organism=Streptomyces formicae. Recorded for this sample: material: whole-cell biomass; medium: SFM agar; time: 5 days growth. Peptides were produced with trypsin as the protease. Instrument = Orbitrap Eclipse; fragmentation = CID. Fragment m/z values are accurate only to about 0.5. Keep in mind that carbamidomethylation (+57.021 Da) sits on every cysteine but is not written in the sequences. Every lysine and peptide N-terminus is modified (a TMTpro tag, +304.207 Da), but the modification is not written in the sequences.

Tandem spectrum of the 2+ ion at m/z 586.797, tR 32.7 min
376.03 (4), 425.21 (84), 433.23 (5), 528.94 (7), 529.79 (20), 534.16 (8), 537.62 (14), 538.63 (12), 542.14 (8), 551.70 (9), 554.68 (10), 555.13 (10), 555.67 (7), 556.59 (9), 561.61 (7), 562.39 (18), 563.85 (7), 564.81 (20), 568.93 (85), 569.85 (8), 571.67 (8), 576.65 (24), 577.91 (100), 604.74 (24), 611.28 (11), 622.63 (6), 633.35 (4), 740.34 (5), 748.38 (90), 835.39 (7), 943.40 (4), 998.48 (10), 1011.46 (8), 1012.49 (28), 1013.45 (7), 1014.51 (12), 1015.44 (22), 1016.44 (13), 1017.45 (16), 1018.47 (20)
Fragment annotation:
y3+ +SYR: 425.21
y5+ +AD: 611.28
y6+ +E: 740.34
b1+ +Q: 433.23
b2+ +E: 562.39
b3+ +A: 633.35
b4+ +D: 748.38
b5+ +S: 835.39
b6+ +Y: 998.48
p-H2O++: 577.91
Possible sequences:
- QEADSYR	high, 99%
Mods: only the fixed ones
Theoretical neutral mass: 1171.5794 Da
Bond coverage: 6 of 6
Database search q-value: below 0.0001
Measured neutral mass: 1171.579 Da
Order taken from the database: none